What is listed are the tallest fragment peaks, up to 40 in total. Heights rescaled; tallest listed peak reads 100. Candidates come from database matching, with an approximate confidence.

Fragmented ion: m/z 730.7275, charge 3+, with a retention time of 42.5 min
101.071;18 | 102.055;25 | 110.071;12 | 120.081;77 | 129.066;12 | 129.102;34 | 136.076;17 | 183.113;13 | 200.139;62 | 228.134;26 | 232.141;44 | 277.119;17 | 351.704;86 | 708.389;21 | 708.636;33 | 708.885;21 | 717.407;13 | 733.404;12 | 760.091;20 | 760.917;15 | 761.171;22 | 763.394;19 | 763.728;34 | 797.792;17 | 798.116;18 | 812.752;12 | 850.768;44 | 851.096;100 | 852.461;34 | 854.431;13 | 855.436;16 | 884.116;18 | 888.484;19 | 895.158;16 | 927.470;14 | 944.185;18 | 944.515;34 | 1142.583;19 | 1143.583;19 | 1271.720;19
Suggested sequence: NIASFTIGDPAQLLVNMKEK at M+1
P(correct): 30%
Also possible: SRHSQVGYLPQEGIHIRGR - 10%; another sequence or form - 60%
Annotated peaks, assuming the first: 228.134 (b2), 129.102 (y1-H2O), 200.139 (a2), 101.071 (Q immonium), 102.055 (E immonium), 120.081 (F immonium)

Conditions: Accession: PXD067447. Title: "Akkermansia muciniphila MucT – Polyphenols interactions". Sample origin: Akkermansia muciniphila ATCC BAA-835. Recorded for this sample: strain: MucT (ATCC BAA-835); material: cells; medium: basal medium; treatment: vehicle control; time: 12 h. For digestion, trypsin was used. Acquired on Orbitrap Exploris 480 with HCD.